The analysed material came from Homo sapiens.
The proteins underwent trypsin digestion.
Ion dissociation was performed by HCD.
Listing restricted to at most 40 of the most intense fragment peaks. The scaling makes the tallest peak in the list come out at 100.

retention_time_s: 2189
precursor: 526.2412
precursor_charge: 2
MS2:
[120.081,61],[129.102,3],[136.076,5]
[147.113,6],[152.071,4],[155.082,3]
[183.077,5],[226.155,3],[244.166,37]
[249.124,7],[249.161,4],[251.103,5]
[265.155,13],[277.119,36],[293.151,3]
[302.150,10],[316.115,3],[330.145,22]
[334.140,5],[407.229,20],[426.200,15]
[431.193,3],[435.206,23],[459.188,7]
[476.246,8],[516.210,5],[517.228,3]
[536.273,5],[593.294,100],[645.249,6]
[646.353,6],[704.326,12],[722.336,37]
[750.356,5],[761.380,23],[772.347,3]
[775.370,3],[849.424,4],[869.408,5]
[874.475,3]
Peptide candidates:
- (pyro)-QAFEGEYPK: near certain, 99%
Chemical formula: C49H66N10O16
Theoretical neutral mass: 1050.4658 Da
Precursor error: +1.9 ppm
Protein: Conserved oligomeric Golgi complex subunit 5 (COG5, Q9UP83)
Residues: 407-415
Organism: Homo sapiens
Neutral mass: 1050.468 Da
Residues whose order the peaks leave open: Q1-A2
Assignments: 147.11 [y1] | 244.17 [y2] | 407.23 [y3] | 536.27 [y4] | 593.29 [y5] | 722.34 [y6] | 869.41 [y7] | 435.21 [y7^2] | 183.08 [b2] | 330.15 [b3] | 459.19 [b4] | 516.21 [b5] | 645.25 [b6] | 129.10 [y1-18] | 226.16 [y2-18] | 704.33 [y6-18] | 426.20 [y7-18^2] | 155.08 [a2] | 302.15 [a3] | 431.19 [a4] | 249.12 [internal FE-28] | 277.12 [internal FE] | 316.12 [internal EGE] | 334.14 [internal FEG] | 120.08 [imm F] | 136.08 [imm Y]